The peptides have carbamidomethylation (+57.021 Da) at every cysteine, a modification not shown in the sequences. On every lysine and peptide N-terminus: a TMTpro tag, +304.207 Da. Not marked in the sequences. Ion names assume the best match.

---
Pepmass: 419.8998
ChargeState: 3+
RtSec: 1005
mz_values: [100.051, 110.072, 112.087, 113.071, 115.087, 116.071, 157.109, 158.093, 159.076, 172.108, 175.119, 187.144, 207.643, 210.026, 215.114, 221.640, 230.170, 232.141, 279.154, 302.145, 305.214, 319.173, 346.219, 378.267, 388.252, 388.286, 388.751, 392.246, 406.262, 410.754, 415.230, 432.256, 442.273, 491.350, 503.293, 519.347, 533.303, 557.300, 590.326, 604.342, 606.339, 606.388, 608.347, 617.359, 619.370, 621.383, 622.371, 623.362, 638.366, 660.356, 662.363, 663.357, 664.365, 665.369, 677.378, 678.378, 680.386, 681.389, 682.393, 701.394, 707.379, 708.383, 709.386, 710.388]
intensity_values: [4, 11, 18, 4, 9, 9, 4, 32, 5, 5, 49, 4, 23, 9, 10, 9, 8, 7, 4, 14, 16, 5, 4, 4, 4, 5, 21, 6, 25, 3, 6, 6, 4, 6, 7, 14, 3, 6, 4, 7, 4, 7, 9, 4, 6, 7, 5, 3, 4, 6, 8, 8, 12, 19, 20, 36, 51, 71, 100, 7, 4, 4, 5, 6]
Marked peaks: 175.119 is y1, 503.293 is y4, 604.342 is y5, 701.394 is y6, 442.273 is b1, 221.640 is b1²⁺, 557.300 is b2, 279.154 is b2²⁺, 157.109 is y1-H2O, 158.093 is y1-NH3, 110.072 is immonium H, 112.087 is immonium R-NH3, 305.214 is intact tag
Best candidate: HDPTTLNR, probability 98%
PTMs: only the fixed ones
Precursor mass error: -1.8 ppm
Matched intensity: 22%
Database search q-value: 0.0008
Measured neutral mass: 1256.678 Da

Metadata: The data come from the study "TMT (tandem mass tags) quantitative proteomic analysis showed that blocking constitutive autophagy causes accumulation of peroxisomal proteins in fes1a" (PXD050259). Taxon: Arabidopsis thaliana. The sample: material: seedlings; medium: MS solid medium. The proteins were cleaved with trypsin. Spectra were recorded on Q Exactive HF using HCD fragmentation.